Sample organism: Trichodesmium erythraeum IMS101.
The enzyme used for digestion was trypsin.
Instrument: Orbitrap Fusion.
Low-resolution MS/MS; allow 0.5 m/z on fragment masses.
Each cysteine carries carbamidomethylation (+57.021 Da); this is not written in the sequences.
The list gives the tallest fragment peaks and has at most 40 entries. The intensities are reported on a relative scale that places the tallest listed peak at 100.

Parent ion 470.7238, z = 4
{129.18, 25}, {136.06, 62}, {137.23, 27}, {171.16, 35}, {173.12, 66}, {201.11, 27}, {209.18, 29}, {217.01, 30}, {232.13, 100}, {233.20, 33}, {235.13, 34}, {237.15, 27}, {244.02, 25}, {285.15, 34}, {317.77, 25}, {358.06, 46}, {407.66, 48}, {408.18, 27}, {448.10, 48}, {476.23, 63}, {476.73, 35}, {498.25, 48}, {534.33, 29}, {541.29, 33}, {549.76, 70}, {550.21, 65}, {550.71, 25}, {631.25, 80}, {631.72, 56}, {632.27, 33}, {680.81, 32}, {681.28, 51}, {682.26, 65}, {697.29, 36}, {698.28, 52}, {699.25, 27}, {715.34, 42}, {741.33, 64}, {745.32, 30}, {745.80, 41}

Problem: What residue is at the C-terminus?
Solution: That is arginine (R).

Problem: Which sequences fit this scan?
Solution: FDQEVYFHVPDRDGR
Assignment confidence: confident

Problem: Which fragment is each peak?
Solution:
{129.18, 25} ?, {136.06, 62} imm Y, {137.23, 27} ?, {171.16, 35} ?, {173.12, 66} ?, {201.11, 27} ?, {209.18, 29} ?, {217.01, 30} ?, {232.13, 100} y2, {233.20, 33} ?, {235.13, 34} a2, {237.15, 27} ?, {244.02, 25} ?, {285.15, 34} ?, {317.77, 25} ?, {358.06, 46} ?, {407.66, 48} y7++, {408.18, 27} ?, {448.10, 48} ?, {476.23, 63} y8++, {476.73, 35} ?, {498.25, 48} ?, {534.33, 29} ?, {541.29, 33} ?, {549.76, 70} y9++, {550.21, 65} ?, {550.71, 25} ?, {631.25, 80} y10++, {631.72, 56} ?, {632.27, 33} ?, {680.81, 32} ?, {681.28, 51} y11++, {682.26, 65} ?, {697.29, 36} ?, {698.28, 52} ?, {699.25, 27} ?, {715.34, 42} y6, {741.33, 64} ?, {745.32, 30} ?, {745.80, 41} y12++